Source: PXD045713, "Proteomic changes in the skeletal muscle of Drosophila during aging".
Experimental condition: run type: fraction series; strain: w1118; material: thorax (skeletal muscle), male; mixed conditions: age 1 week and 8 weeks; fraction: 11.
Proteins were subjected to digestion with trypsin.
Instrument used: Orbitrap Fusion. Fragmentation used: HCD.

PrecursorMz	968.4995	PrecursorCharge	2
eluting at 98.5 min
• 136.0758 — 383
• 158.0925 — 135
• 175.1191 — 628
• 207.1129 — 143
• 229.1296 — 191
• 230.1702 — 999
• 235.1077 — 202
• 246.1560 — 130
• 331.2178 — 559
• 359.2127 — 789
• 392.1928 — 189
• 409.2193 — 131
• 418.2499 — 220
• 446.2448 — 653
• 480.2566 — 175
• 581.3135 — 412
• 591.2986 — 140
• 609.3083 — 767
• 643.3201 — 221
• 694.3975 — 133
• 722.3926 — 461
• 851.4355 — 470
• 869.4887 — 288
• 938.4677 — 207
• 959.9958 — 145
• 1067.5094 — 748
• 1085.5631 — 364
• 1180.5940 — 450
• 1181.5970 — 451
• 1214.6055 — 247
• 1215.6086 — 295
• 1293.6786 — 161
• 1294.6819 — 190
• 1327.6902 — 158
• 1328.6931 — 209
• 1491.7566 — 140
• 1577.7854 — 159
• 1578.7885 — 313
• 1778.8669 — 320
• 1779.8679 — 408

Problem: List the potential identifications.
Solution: (tmt)-ESYIESELIYAYAR
Match confidence: firm, 99%

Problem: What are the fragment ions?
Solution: y1 at 175.1191; y2 at 246.1560; y3 at 409.2193; y4 at 480.2566; y5 at 643.3201; y7 at 869.4887; y9 at 1085.5631; y10 at 1214.6055; y11 at 1327.6902; y13 at 1577.7854; b1 at 359.2127; b2 at 446.2448; b3 at 609.3083; b4 at 722.3926; b5 at 851.4355; b6 at 938.4677; b7 at 1067.5094; b8 at 1180.5940; b9 at 1293.6786; y1-NH3 at 158.0925; y2-NH3 at 229.1296; y3-NH3 at 392.1928; b3-H2O at 591.2986; a1 at 331.2178; a2 at 418.2499; a3 at 581.3135; a4 at 694.3975; int. YA-CO at 207.1129; int. YA at 235.1077; imm(Y) at 136.0758; intact tag at 230.1702; b8 13C at 1181.5970; y10 13C at 1215.6086; b9 13C at 1294.6819; y11 13C at 1328.6931

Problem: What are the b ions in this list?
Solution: b1, b2, b3, b4, b5, b6, b7, b8 and b9.

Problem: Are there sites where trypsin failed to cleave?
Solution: No site was missed.